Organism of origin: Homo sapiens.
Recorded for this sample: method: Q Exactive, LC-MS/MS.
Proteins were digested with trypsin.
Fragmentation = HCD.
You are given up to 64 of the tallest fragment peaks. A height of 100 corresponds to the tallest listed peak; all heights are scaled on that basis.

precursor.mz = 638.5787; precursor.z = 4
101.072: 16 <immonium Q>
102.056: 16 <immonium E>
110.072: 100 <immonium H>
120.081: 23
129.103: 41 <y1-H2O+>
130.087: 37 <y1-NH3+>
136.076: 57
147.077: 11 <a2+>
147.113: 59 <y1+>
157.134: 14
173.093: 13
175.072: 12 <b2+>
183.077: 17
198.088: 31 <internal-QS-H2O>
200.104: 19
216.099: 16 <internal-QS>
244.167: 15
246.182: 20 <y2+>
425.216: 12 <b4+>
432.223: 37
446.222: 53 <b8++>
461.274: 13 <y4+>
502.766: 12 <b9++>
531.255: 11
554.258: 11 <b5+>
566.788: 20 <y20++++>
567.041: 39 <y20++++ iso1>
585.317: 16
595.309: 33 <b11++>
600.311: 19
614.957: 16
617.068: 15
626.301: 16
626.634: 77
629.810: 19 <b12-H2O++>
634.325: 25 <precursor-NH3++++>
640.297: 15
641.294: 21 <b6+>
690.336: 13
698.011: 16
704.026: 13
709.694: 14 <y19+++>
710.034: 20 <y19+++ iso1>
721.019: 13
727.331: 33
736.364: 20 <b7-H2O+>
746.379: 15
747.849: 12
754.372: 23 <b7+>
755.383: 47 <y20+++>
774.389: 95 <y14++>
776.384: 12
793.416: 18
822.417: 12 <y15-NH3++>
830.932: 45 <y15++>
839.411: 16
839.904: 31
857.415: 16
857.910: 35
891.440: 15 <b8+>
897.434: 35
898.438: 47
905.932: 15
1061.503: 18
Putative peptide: SSLHESLHIGQSRTPETTESQVK
Confidence: 99%
Also possible: n/a
Mods: none
Molecular formula: C106H175N33O40
Monoisotopic mass: 2550.2674 Da
Mass error: +7.2 ppm
Bonds covered: 12 of 22
From protein: TATA element modulatory factor (TMF1, P82094)
Organism: Homo sapiens
Measured neutral mass: 2550.286 Da